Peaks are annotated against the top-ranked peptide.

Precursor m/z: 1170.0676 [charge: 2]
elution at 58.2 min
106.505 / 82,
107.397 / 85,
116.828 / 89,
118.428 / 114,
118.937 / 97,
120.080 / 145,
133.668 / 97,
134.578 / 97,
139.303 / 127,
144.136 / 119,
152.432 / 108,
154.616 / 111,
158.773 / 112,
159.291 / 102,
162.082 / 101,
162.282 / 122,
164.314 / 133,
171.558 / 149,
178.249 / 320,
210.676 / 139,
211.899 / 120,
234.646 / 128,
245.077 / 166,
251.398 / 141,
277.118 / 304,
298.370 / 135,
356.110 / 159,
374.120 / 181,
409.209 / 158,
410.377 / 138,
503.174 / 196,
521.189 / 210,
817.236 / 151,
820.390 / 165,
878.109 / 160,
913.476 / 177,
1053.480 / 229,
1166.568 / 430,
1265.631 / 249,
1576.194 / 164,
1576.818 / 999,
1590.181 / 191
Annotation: 409.209 (y3), 1053.480 (y9), 1166.568 (y10), 1265.631 (y11), 1576.818 (y14), 245.077 (b2), 374.120 (b3), 521.189 (b4), 820.390 (y7-NH3), 356.110 (b3-H2O), 503.174 (b4-H2O), 277.118 (int(EF)), 120.080 (imm. F)
Leading candidate: EDEFELPTLVLSENNVTFDK (confidence 0.90)
Modifications: none | Calculated mass: 2338.1216 Da | Matched intensity: 49% | Bonds covered: 8 of 19 | Observed mass: 2338.121 Da | Order not fixed by the main ion series: E1-D2, E5-L6, P7-L9, S12-T17, F18-K20

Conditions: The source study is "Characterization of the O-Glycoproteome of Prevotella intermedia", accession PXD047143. The biological material was derived from Prevotella intermedia ATCC 25611 = DSM 20706. Recorded for this sample: strain: ATCC 25611. Digest: trypsin. Data were collected on Orbitrap Fusion Lumos.